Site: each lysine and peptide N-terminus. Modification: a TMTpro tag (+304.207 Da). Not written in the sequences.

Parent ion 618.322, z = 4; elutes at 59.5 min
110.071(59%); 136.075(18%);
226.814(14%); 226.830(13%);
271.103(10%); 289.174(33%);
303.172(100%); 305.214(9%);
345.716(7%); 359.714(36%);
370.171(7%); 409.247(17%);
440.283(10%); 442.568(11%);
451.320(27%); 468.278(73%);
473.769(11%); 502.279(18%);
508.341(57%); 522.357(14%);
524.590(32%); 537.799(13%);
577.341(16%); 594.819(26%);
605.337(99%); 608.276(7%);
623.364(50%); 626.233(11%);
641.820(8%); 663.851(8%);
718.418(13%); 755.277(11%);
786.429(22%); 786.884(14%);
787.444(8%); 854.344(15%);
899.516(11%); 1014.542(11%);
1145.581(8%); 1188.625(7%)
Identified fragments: immonium H = 110.071, immonium Y = 136.075, b2^2 = 303.172, tag ion = 305.214, b3^2 = 359.714, b4^2 = 409.247, a1 = 440.283, b9^3 = 442.568, y1 = 451.320, b1 = 468.278, b5^2 = 473.769, b6^2 = 502.279, y2 = 508.341, b11^3 = 524.590, b7^2 = 537.799, a2 = 577.341, b8^2 = 594.819, b2 = 605.337, y3 = 623.364, y8^2 = 641.820, b3 = 718.418, y4 = 786.429, y5 = 899.516, y6 = 1014.542, y7 = 1145.581, b8 = 1188.625
ID: YHIVEGANHMDLYDGK
Confidence: 0.99
Elemental formula: C98[13C]14H170N24[15N]4O32S; Monoisotopic mass: 2469.2608 Da; Intensity explained: 82%; Precursor neutral mass: 2469.259 Da; Residues whose order the peaks leave open: none

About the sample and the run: Digested with trypsin. Instrument: Orbitrap Fusion Lumos.